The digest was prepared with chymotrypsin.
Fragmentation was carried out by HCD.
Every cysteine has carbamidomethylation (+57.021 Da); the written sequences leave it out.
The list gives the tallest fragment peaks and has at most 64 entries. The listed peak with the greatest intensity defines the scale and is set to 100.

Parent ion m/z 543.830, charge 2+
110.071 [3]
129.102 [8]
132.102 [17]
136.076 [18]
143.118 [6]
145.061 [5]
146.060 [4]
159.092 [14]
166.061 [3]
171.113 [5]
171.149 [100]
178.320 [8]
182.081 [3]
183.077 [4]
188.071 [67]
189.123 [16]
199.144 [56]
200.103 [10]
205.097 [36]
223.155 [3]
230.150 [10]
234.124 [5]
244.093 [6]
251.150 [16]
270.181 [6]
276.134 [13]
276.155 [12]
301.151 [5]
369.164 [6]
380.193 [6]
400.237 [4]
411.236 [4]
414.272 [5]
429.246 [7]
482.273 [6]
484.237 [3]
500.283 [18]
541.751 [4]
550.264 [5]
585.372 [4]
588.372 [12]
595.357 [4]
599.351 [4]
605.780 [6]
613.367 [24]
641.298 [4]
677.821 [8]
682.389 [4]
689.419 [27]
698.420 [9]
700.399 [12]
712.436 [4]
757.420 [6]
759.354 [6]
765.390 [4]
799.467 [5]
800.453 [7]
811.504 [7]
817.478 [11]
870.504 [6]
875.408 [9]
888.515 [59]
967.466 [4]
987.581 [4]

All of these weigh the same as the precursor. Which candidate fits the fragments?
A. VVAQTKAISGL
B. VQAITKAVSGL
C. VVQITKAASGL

VVAQTKAISGL, listed as A. The matched b and y ions number 12 for A, 6 for B and 7 for C.

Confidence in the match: 99%
Fragment annotation:
132.102,y1
189.123,y2
276.155,y3
588.372,y6
689.419,y7
817.478,y8
888.515,y9
987.581,y10
199.144,b2
270.181,b3
698.420,b7
811.504,b8
171.113,y2-18
799.467,y8-18
800.453,y8-17
400.237,y8-18(2+)
870.504,y9-18
171.149,a2
145.061,int. SG
200.103,int. AQ
230.150,int. TK
301.151,int. AQT
414.272,int. TKAI
429.246,int. AQTK